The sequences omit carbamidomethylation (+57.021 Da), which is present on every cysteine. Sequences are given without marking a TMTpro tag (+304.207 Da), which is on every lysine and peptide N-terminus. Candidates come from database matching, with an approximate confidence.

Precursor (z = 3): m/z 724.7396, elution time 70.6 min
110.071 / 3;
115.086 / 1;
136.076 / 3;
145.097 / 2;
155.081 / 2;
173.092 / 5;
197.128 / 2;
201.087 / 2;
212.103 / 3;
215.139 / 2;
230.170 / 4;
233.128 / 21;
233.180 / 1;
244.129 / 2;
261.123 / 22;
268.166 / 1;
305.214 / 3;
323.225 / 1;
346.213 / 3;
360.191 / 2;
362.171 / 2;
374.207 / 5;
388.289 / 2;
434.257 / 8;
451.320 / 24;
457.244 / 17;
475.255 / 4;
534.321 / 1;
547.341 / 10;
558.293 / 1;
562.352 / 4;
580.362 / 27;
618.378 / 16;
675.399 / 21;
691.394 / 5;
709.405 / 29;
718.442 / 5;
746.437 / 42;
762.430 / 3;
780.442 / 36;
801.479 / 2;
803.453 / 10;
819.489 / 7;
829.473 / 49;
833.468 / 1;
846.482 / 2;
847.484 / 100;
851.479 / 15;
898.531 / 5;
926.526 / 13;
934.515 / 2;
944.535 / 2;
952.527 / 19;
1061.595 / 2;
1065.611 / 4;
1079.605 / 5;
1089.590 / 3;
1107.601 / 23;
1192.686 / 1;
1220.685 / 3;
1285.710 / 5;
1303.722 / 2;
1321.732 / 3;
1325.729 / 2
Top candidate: EIAGATPYITAAEEK
P(correct): 99%
Elemental formula: C85[13C]14H160N18[15N]4O31
Monoisotopic mass: 2171.1971 Da
Error: -0.1 ppm
Share of listed intensity explained: 89%
Bonds covered: 14 of 14
Organism: Rattus norvegicus
Measured neutral mass: 2171.197 Da
Residues the ladder does not order: none
What each peak is:
110.071 / 3 (unknown);
115.086 / 1 (unknown);
136.076 / 3 (imm(Y));
145.097 / 2 (internal AT-CO);
155.081 / 2 (internal AT-H2O);
173.092 / 5 (internal AT);
197.128 / 2 (internal IT-H2O);
201.087 / 2 (internal AE);
212.103 / 3 (unknown);
215.139 / 2 (internal IT);
230.170 / 4 (unknown);
233.128 / 21 (internal PY-CO);
233.180 / 1 (unknown);
244.129 / 2 (internal TAA);
261.123 / 22 (internal PY);
268.166 / 1 (unknown);
305.214 / 3 (cleaved tag);
323.225 / 1 (unknown);
346.213 / 3 (unknown);
360.191 / 2 (unknown);
362.171 / 2 (internal TPY);
374.207 / 5 (internal PYI);
388.289 / 2 (unknown);
434.257 / 8 (b1);
451.320 / 24 (y1);
457.244 / 17 (unknown);
475.255 / 4 (internal TPYI);
534.321 / 1 (unknown);
547.341 / 10 (b2);
558.293 / 1 (unknown);
562.352 / 4 (y2-H2O);
580.362 / 27 (y2);
618.378 / 16 (b3);
675.399 / 21 (b4);
691.394 / 5 (y3-H2O);
709.405 / 29 (y3);
718.442 / 5 (a5);
746.437 / 42 (b5);
762.430 / 3 (y4-H2O);
780.442 / 36 (y4);
801.479 / 2 (unknown);
803.453 / 10 (unknown);
819.489 / 7 (a6);
829.473 / 49 (b6-H2O);
833.468 / 1 (y5-H2O);
846.482 / 2 (unknown);
847.484 / 100 (b6);
851.479 / 15 (y5);
898.531 / 5 (unknown);
926.526 / 13 (b7-H2O);
934.515 / 2 (y6-H2O);
944.535 / 2 (b7);
952.527 / 19 (y6);
1061.595 / 2 (unknown);
1065.611 / 4 (y7);
1079.605 / 5 (a8);
1089.590 / 3 (b8-H2O);
1107.601 / 23 (b8);
1192.686 / 1 (a9);
1220.685 / 3 (b9);
1285.710 / 5 (unknown);
1303.722 / 2 (b10-H2O);
1321.732 / 3 (b10);
1325.729 / 2 (y9)

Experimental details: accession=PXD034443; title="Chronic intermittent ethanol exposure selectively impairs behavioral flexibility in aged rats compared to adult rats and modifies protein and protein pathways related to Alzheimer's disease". The specimen is from Rattus norvegicus. Sample conditions: material: hippocampus; time: young adult (8 weeks old at start); tmt mix: ethanol gavage and water gavage rats; fraction: 21. Peptides were produced with trypsin as the protease. Instrument for these spectra: Q Exactive HF.